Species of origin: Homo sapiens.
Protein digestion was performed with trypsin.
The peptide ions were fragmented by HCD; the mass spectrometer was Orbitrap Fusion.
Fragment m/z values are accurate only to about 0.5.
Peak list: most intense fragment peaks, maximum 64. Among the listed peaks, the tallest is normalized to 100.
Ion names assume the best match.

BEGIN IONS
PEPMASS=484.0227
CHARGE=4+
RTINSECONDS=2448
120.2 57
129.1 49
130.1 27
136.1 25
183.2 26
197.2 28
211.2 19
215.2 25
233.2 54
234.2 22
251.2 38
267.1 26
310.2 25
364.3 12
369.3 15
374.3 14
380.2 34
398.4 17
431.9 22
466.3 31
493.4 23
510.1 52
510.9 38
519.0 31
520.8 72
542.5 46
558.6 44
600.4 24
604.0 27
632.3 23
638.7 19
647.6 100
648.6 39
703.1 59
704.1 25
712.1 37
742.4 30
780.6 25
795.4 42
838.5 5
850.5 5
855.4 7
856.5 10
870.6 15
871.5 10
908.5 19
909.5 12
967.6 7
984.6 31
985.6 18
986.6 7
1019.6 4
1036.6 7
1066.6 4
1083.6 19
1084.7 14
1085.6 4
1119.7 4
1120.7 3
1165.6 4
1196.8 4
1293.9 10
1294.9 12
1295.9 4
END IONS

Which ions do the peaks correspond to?
647.6 (y(10)++), 520.8 (y(12)+++), 120.2 (immonium F), 233.2 (a(2)), 129.1 (y(1)-H2O), 542.5 (y(8)++), 558.6 (y(13)+++), 712.1 (y(11)++), 984.6 (y(7)), 466.3 (b(8)-H2O++), 742.4 (y(5)), 310.2 (y(2)), 780.6 (y(12)++), 136.1 (immonium Y), 1083.6 (y(8)), 985.6 (y(7) M+1), 870.6 (y(6)), 369.3 (b(6)++), 374.3 (b(3)), 1084.7 (y(8) M+1), 871.5 (y(6) M+1), 1293.9 (y(10)), 967.6 (y(7)-NH3), 850.5 (b(7)), 1066.6 (y(8)-NH3), 1196.8 (y(9))

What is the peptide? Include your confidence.
1. FLLHEPIVNKFREYK 0.99